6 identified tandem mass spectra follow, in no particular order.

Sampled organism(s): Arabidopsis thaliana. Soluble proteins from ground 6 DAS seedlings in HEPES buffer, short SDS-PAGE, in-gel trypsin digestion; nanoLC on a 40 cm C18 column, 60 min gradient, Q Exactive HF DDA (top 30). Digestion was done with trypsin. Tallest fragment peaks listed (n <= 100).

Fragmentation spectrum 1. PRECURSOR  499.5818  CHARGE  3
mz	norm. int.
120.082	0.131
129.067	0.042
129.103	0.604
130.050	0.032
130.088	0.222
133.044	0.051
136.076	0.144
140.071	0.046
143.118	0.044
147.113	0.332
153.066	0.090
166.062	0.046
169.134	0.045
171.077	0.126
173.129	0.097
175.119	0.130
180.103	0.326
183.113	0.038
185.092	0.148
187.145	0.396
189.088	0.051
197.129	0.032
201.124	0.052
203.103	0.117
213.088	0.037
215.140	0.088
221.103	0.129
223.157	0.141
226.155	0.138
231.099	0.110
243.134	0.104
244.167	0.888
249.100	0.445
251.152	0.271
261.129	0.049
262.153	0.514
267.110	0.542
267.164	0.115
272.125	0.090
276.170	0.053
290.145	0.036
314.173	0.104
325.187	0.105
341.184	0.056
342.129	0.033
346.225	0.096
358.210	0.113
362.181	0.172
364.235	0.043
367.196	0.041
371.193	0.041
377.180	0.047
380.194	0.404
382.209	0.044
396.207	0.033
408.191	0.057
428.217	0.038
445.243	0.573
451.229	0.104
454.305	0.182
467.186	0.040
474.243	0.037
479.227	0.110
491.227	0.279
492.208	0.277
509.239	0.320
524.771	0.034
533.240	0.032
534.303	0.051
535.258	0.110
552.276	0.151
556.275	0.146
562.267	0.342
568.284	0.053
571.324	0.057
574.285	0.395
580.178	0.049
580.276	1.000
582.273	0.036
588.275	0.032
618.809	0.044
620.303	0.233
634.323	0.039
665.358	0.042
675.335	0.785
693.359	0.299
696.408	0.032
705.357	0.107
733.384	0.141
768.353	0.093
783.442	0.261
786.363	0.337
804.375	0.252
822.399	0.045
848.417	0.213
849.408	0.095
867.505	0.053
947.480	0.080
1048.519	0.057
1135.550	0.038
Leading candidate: IM[Oxidation]TSTVDIKDDSR
Assignment confidence: 90%
Runners-up: none
Peak identities:
- 175.119: y(1)
- 262.153: y(2)
- 377.180: y(3)
- 492.208: y(4)
- 620.303: y(5)
- 733.384: y(6)
- 367.196: y(6)²⁺
- 848.417: y(7)
- 947.480: y(8)
- 474.243: y(8)²⁺
- 1048.519: y(9)
- 524.771: y(9)²⁺
- 1135.550: y(10)
- 568.284: y(10)²⁺
- 618.809: y(11)²⁺
- 261.129: b(2)
- 362.181: b(3)
- 197.129: b(2)-CH4SO
- 552.276: b(10)-NH3²⁺
Likely co-fragmented peptide: EHIEALETESNPK/3 at m/z 499.58, with y(1) 147.113, y(2) 244.167, b(2) 267.110, y(3) 358.210, b(3) 380.194, y(4) 445.243, b(4) 509.239, y(5) 574.285, b(5) 580.276, y(6) 675.335, b(6) 693.359, y(7) 804.375, b(7) 822.399

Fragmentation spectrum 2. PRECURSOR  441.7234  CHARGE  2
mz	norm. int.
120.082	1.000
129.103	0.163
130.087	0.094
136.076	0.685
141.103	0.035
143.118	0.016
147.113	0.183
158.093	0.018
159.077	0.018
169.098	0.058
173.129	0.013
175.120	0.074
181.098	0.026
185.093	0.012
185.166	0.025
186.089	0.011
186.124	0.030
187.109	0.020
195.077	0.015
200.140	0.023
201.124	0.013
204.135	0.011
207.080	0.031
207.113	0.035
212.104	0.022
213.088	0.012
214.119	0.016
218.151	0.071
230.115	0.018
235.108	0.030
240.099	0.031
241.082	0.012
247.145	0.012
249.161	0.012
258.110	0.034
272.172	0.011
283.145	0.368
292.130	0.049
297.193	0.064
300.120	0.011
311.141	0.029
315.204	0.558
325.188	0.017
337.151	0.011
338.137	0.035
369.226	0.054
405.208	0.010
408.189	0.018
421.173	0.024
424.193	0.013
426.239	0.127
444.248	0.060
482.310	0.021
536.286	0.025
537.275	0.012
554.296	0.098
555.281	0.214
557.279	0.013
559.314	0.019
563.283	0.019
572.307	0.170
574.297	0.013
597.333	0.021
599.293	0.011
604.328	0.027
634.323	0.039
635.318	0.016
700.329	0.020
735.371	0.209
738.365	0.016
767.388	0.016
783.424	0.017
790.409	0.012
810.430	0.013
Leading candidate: FYQEPAK
Assignment confidence: 99%
Runners-up: none
Peak identities:
- 147.113: y(1)
- 218.151: y(2)
- 315.204: y(3)
- 444.248: y(4)
- 572.307: y(5)
- 735.371: y(6)
- 311.141: b(2)
- 129.103: y(1)-H2O
- 130.087: y(1)-NH3
- 200.140: y(2)-H2O
- 201.124: y(2)-NH3
- 297.193: y(3)-H2O
- 426.239: y(4)-H2O
- 554.296: y(5)-H2O
- 555.281: y(5)-NH3
- 283.145: a(2)
- 141.103: internal PA-CO
- 169.098: internal PA
- 230.115: internal QE-CO
- 240.099: internal QE-H2O
- 258.110: internal QE
- 292.130: internal YQ
- 421.173: internal YQE
- 120.082: immonium F
- 136.076: immonium Y

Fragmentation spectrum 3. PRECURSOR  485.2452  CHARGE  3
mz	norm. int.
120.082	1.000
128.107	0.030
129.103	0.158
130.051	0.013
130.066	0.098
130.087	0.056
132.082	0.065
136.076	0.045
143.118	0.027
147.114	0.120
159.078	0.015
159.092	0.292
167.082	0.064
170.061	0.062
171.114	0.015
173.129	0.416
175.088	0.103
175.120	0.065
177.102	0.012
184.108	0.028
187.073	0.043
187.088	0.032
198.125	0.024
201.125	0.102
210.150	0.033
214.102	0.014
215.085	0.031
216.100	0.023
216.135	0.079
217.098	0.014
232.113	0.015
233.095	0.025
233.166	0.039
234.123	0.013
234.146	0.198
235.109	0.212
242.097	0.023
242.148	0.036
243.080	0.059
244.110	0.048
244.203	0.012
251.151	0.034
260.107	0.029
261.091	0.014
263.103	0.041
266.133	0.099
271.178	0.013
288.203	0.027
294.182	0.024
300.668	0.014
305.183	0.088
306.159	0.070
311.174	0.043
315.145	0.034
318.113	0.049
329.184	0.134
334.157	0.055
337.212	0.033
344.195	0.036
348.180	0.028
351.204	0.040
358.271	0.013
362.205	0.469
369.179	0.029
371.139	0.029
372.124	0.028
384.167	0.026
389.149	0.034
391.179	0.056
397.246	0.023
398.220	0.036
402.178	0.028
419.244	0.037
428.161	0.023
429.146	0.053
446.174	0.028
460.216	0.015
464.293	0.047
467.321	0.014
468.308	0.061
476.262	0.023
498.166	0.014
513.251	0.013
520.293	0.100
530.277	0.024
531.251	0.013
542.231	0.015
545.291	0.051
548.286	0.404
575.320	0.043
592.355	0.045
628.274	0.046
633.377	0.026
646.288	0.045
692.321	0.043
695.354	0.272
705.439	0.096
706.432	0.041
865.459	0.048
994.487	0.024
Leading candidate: SIQMEGLFWGASK
Assignment confidence: 99%
Runners-up: none
Peak identities:
- 147.114: y(1)
- 234.146: y(2)
- 305.183: y(3)
- 362.205: y(4)
- 548.286: y(5)
- 695.354: y(6)
- 348.180: y(6)²⁺
- 865.459: y(8)
- 201.125: b(2)
- 329.184: b(3)
- 646.288: b(6)
- 129.103: y(1)-H2O
- 130.087: y(1)-NH3
- 216.135: y(2)-H2O
- 344.195: y(4)-H2O
- 530.277: y(5)-H2O
- 531.251: y(5)-NH3
- 266.133: y(5)-NH3²⁺
- 311.174: b(3)-H2O
- 628.274: b(6)-H2O
- 173.129: a(2)
- 143.118: internal GL-CO
- 159.078: internal AS
- 171.114: internal GL
- 187.073: internal EG
- 216.100: internal GAS
- 232.113: internal QM-CO
- 233.095: internal ME-CO
- 243.080: internal ME-H2O
- 244.110: internal WG
- 260.107: internal QM
- 261.091: internal ME
- 306.159: internal FW-CO
- 315.145: internal WGA
- 318.113: internal MEG
- 334.157: internal FW
- 371.139: internal QME-H2O
- 389.149: internal QME
- 391.179: internal FWG
- 402.178: internal WGAS
- 446.174: internal QMEG
- 120.082: immonium F
- 159.092: immonium W

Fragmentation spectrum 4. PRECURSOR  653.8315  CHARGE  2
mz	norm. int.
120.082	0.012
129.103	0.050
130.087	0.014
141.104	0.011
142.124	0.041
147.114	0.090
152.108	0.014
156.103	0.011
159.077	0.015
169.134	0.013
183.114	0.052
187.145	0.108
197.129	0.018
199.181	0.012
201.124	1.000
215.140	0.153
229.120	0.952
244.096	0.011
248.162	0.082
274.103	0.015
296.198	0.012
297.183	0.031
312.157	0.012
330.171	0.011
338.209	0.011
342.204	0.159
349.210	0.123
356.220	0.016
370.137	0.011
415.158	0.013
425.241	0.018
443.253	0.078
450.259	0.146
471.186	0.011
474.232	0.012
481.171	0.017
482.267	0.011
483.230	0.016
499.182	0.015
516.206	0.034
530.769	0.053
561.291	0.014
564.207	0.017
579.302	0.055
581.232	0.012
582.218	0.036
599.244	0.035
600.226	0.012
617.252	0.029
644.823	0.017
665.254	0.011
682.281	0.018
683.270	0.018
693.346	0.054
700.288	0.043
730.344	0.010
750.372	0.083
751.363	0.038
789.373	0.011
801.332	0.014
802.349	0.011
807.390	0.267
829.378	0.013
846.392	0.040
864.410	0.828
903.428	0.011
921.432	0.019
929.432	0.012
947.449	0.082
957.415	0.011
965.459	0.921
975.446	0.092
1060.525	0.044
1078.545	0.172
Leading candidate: DLLTGGGNETTTK
Assignment confidence: 99%
Runners-up: none
Peak identities:
- 147.114: y(1)
- 248.162: y(2)
- 349.210: y(3)
- 450.259: y(4)
- 579.302: y(5)
- 693.346: y(6)
- 750.372: y(7)
- 807.390: y(8)
- 864.410: y(9)
- 965.459: y(10)
- 483.230: y(10)²⁺
- 1078.545: y(11)
- 229.120: b(2)
- 342.204: b(3)
- 443.253: b(4)
- 129.103: y(1)-H2O
- 130.087: y(1)-NH3
- 561.291: y(5)-H2O
- 789.373: y(8)-H2O
- 947.449: y(10)-H2O
- 474.232: y(10)-H2O²⁺
- 1060.525: y(11)-H2O
- 530.769: y(11)-H2O²⁺
- 425.241: b(4)-H2O
- 482.267: b(5)-H2O
- 201.124: a(2)
- 644.823: p-H2O²⁺
- 159.077: internal TG
- 187.145: internal LT-CO
- 197.129: internal LT-H2O
- 215.140: internal LT
- 244.096: internal NE

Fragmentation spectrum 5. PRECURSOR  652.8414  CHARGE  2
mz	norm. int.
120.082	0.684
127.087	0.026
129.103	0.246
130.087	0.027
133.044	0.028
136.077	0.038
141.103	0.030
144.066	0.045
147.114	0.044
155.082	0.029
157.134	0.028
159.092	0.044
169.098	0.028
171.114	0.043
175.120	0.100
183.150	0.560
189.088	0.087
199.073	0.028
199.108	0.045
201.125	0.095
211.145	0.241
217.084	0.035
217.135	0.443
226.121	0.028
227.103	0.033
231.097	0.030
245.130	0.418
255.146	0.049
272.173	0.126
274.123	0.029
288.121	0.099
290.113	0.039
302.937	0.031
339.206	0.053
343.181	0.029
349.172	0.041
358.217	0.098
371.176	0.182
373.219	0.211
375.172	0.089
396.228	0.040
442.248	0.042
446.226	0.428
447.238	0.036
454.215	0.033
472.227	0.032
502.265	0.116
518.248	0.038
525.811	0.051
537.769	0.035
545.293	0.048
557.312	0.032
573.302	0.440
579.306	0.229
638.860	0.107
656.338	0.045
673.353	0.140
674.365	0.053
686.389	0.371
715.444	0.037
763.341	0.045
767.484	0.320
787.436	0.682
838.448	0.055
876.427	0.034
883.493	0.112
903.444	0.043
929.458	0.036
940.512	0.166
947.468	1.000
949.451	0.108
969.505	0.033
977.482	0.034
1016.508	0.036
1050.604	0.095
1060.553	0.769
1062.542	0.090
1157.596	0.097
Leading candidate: FPLC[Carbamidomethyl]TLAETPR
Assignment confidence: 99%
Runners-up: none
Peak identities:
- 175.120: y(1)
- 272.173: y(2)
- 373.219: y(3)
- 502.265: y(4)
- 573.302: y(5)
- 686.389: y(6)
- 787.436: y(7)
- 947.468: y(8)
- 1060.553: y(9)
- 1157.596: y(10)
- 579.306: y(10)²⁺
- 245.130: b(2)
- 358.217: b(3)
- 518.248: b(4)
- 255.146: y(2)-NH3
- 929.458: y(8)-H2O
- 217.135: a(2)
- 171.114: internal TP-CO
- 183.150: internal PL-CO
- 199.108: internal TP
- 211.145: internal PL
- 231.097: internal ET
- 274.123: internal LC[Carbamidomethyl]
- 371.176: internal PLC[Carbamidomethyl]
- 375.172: internal LC[Carbamidomethyl]T
- 472.227: internal PLC[Carbamidomethyl]T
- 120.082: immonium F
- 133.044: immonium C(cam)

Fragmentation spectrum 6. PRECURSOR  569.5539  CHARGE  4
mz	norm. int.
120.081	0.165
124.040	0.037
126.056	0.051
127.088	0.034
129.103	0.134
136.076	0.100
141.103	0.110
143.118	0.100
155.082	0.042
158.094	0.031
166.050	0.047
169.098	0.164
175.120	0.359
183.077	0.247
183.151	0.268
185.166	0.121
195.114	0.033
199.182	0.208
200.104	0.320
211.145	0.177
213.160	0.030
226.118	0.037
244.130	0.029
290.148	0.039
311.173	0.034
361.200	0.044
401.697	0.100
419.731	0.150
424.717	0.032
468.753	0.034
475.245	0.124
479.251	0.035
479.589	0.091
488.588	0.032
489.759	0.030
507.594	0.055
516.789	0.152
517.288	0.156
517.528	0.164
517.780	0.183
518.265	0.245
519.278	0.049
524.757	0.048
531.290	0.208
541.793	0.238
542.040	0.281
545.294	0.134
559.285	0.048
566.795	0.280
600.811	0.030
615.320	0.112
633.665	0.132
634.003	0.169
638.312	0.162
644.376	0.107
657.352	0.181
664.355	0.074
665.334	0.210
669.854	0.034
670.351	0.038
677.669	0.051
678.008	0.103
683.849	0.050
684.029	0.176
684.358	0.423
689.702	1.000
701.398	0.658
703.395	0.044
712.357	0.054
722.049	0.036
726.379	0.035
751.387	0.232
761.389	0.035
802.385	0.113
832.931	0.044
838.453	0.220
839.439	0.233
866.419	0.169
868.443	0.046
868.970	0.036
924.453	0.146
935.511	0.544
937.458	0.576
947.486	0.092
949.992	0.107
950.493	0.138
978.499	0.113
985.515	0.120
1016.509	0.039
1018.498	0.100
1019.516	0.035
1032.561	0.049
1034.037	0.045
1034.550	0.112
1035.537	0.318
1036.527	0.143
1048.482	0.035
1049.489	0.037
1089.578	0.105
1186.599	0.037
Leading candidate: LLQDKPEHQGLTLHFVEDR
Assignment confidence: 90%
Runners-up: none
Peak identities:
- 175.120: y(1)
- 290.148: y(2)
- 518.265: y(4)
- 665.334: y(5)
- 802.385: y(6)
- 401.697: y(6)²⁺
- 1016.509: y(8)
- 1186.599: y(10)
- 726.379: y(12)²⁺
- 839.439: y(14)²⁺
- 1089.578: b(9)
- 545.294: b(9)²⁺
- 158.094: y(1)-NH3
- 199.182: a(2)
- 120.081: immonium F